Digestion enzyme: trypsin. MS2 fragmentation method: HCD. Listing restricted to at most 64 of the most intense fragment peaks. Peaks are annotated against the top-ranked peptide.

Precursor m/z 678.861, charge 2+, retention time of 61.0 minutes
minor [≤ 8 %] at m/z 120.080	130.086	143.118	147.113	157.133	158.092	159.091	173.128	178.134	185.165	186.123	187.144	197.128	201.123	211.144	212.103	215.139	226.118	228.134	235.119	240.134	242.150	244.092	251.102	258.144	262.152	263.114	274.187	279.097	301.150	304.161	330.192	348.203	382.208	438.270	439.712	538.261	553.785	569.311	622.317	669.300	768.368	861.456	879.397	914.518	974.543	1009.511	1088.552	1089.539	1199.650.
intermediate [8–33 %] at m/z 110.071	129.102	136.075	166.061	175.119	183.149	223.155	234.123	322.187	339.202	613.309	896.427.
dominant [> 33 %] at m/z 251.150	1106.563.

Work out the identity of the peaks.
175.119 [y1 +R]; 322.187 [y2 +F]; 538.261 [y4 +SE]; 669.300 [y5 +M]; 768.368 [y6 +V]; 896.427 [y7 +Q]; 1009.511 [y8 +L]; 1106.563 [y9 +P]; 553.785 [y9^2]; 622.317 [y10^2 +H]; 251.150 [b2 +IH]; 348.203 [b3 +P]; 158.092 [y1-NH3]; 879.397 [y7-NH3]; 439.712 [y7-H2O^2]; 1088.552 [y9-H2O]; 1089.539 [y9-NH3]; 613.309 [y10-H2O^2]; 330.192 [b3-H2O]; 223.155 [a2]; 183.149 [int(PL-CO)]; 211.144 [int(PL)]; 228.134 [int(QV)]; 235.119 [int(HP)]; 242.150 [int(LQ)]; 339.202 [int(PLQ)]; 438.270 [int(PLQV)]; 569.311 [int(PLQVM)]; 110.071 [immonium H]; 120.080 [immonium F]

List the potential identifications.
- IHPLQVMSEFR (prob. 99%)